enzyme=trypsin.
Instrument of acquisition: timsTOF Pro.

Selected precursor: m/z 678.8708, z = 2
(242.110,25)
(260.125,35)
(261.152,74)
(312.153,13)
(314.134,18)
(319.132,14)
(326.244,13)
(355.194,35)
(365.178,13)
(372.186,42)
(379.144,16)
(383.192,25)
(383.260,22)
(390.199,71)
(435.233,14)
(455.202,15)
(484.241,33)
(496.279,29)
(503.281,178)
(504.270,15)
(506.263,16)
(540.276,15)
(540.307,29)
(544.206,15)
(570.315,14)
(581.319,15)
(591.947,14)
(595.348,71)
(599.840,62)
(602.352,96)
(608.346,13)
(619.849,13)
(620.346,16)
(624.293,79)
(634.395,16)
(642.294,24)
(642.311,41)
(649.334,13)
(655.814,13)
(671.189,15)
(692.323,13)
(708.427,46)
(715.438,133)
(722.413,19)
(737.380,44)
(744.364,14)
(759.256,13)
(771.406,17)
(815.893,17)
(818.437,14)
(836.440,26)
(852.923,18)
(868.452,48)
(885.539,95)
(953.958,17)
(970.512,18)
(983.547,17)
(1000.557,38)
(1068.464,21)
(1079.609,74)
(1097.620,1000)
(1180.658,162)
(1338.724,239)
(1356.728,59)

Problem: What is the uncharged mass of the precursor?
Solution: Applying (m/z − 1.00728) × 2 yields 1355.727 Da.

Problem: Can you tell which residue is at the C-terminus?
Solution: K, that is, lysine.

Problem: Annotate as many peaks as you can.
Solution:
b3-18 242.110
b3 260.125
y2 261.152
int(TPD) 314.134
int(LIV) 326.244
y3-18 372.186
int(PDGL) 383.192
y3 390.199
int(PDGLI) 496.279
y4 503.281
y10-18^2 540.307
int(PDGLIV) 595.348
y11^2 599.840
y5 602.352
b7-18 624.293
b7 642.311
y6 715.438
b8-18 737.380
b9-18 836.440
y8 885.539
y9-17 983.547
y9 1000.557
y10-18 1079.609
y10 1097.620
y11-18 1180.658

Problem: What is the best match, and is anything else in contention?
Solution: TGTPDGLIVIENK - high, 99%

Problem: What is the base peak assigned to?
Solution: That's y10 at m/z 1097.620, in other words the last 10 residues (PDGLIVIENK), charge 1+.

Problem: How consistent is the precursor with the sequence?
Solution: m/z calculated: 678.8721. Resulting error: -1.9 ppm.

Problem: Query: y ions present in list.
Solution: y2, y3, y4, y5, y6, y8, y9, y10 and y11.

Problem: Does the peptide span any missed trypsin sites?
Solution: Count: 0.